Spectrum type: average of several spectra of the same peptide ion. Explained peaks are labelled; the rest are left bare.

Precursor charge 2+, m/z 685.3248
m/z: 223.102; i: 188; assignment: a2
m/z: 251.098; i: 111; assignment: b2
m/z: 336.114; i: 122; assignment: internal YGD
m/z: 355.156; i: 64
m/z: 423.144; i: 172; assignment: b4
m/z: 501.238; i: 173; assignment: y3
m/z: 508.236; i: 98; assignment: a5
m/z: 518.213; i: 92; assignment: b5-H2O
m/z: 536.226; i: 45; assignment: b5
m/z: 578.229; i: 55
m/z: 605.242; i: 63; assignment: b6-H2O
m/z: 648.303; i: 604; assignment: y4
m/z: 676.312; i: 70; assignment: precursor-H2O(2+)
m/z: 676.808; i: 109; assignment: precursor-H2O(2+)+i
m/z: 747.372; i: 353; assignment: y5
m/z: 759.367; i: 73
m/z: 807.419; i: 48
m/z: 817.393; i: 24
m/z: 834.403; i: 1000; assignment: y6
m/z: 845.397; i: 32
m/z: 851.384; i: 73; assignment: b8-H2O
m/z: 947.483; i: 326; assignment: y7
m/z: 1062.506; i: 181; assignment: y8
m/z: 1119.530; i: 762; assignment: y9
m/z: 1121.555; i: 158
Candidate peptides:
* SYGDLSVFYYR: very strong, 99%
Modifications: none
Elemental formula: C65H88N14O19
Explained intensity: 91%
Bonds covered: 7 of 10

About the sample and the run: Source species: Zea mays. The data were collected using CID fragmentation.